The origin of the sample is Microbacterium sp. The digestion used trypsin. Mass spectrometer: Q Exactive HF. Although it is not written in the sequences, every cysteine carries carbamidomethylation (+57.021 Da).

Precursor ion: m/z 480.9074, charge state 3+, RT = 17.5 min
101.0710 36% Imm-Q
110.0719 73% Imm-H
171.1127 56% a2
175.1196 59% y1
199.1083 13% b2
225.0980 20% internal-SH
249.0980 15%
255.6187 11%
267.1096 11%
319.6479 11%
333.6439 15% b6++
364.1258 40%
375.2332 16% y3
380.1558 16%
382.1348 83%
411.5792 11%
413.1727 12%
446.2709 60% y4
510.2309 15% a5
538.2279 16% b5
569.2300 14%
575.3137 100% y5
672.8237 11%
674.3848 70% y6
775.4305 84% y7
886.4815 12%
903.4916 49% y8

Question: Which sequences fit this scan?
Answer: PTDSHQTVEATVR (confidence 0.99)

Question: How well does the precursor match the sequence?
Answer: Since the calculated m/z is 480.9074, the error works out to -0.1 ppm.

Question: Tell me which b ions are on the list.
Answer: b2, b5 and b6.